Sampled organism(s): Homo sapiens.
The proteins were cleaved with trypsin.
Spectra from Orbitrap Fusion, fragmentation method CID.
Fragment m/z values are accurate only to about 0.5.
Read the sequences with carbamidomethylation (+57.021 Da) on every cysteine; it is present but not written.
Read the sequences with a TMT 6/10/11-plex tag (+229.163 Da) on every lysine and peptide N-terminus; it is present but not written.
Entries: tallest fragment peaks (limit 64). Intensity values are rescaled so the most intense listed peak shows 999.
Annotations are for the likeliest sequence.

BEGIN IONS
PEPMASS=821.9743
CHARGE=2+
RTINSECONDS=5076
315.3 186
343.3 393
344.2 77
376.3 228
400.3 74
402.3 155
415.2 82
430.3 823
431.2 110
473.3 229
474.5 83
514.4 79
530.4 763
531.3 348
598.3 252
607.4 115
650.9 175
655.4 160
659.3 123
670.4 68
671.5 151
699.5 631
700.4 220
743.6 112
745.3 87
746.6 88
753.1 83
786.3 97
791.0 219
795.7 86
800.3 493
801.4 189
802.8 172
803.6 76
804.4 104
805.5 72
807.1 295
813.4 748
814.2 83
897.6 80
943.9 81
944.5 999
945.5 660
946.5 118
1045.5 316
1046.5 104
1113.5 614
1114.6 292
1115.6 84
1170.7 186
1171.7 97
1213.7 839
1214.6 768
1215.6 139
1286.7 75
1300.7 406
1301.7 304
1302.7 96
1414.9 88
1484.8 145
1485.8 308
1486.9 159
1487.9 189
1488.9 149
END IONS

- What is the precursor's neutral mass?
  Neutral mass = 2 × (m/z − 1.00728) = 1641.934 Da.

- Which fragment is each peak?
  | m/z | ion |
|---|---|
| 376.3 | y1 |
| 473.3 | y2 |
| 530.4 | y3 |
| 659.3 | y4 |
| 746.6 | y5 |
| 944.5 | y7 |
| 1045.5 | y8 |
| 1213.7 | y10 |
| 607.4 | y10(2+) |
| 1300.7 | y11 |
| 650.9 | y11(2+) |
| 343.3 | b1 |
| 430.3 | b2 |
| 598.3 | b4 |
| 699.5 | b5 |
| 897.6 | b7 |
| 1113.5 | b9 |
| 1170.7 | b10 |
| 514.4 | y8-18(2+) |
| 315.3 | a1 |
| 402.3 | a2 |
| 671.5 | a5 |
| 813.4 | precursor-18(2+) |
| 431.2 | b2 iso1 |
| 474.5 | y2 iso1 |
| 531.3 | y3 iso1 |
| 700.4 | b5 iso1 |
| 945.5 | y7 iso1 |
| 1046.5 | y8 iso1 |
| 1114.6 | b9 iso1 |
| 1171.7 | b10 iso1 |
| 1214.6 | y10 iso1 |
| 1301.7 | y11 iso1 |

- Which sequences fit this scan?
  LSPATPTSEGPK [99%]

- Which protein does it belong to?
  Zinc finger protein 687 (ZNF687, Q8N1G0), residues 373 to 384.

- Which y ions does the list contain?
  y1, y2, y3, y4, y5, y7, y8, y10 and y11.